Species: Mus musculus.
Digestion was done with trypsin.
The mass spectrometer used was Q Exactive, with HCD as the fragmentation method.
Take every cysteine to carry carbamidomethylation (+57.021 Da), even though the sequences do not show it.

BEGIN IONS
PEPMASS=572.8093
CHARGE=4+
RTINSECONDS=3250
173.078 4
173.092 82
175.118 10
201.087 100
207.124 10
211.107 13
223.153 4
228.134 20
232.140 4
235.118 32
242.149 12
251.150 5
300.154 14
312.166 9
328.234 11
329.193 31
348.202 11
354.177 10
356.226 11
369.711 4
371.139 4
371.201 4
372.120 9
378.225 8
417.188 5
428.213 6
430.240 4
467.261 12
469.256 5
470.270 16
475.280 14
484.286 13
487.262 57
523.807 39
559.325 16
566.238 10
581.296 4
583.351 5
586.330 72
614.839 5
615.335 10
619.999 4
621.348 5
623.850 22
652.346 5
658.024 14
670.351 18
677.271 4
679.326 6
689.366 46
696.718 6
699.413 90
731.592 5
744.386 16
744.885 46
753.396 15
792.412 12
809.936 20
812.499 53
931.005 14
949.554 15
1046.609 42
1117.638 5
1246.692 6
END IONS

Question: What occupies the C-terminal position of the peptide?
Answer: R, that is, arginine.

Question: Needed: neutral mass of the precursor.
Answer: Mass (neutral) 2287.208 Da, computed as (m/z − 1.00728) × 4.

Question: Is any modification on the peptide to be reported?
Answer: Yes. Modification(s): a diglycine remnant of ubiquitin on K5.

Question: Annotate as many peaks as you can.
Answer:
m/z 175.118: y(1) +R
m/z 232.140: y(2) +G
m/z 329.193: y(3) +P
m/z 430.240: y(4) +T
m/z 487.262: y(5) +G
m/z 586.330: y(6) +V
m/z 699.413: y(7) +I
m/z 812.499: y(8) +I
m/z 949.554: y(9) +H
m/z 475.280: y(9)++
m/z 1046.609: y(10) +P
m/z 523.807: y(10)++
m/z 1117.638: y(11) +A
m/z 559.325: y(11)++
m/z 1246.692: y(12) +E
m/z 623.850: y(12)++
m/z 689.366: y(13)++ +M
m/z 753.396: y(14)++ +Q
m/z 809.936: y(15)++ +L
m/z 931.005: y(16)++ +K[GG]
m/z 696.718: y(18)+++ +VQ
m/z 201.087: b(2) +AE
m/z 300.154: b(3) +V
m/z 428.213: b(4) +Q
m/z 670.351: b(5) +K[GG]
m/z 312.166: y(3)-NH3
m/z 469.256: y(5)-H2O
m/z 614.839: y(12)-H2O++
m/z 615.335: y(12)-NH3++
m/z 744.386: y(14)-H2O++
m/z 744.885: y(14)-NH3++
m/z 652.346: b(5)-H2O
m/z 173.092: a(2)
m/z 207.124: int. PH-CO
m/z 223.153: int. HI-CO
m/z 228.134: int. VQ
m/z 235.118: int. PH
m/z 242.149: int. LQ
m/z 251.150: int. HI
m/z 328.234: int. K[GG]L-CO
m/z 348.202: int. PHI
m/z 356.226: int. K[GG]L
m/z 371.201: int. QK[GG]
m/z 470.270: int. VQK[GG]
m/z 484.286: int. QK[GG]L
m/z 583.351: int. VQK[GG]L

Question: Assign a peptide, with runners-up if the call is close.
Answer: AEVQK[GG]LQMEAPHIIVGTPGR (99%)

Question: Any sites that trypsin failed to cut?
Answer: Missed sites: 0.

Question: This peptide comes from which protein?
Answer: Eukaryotic initiation factor 4A-I (Eif4a1, P60843), residues 142 to 161.

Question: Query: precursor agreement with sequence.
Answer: m/z calculated: 572.8099. Resulting error: -1.1 ppm.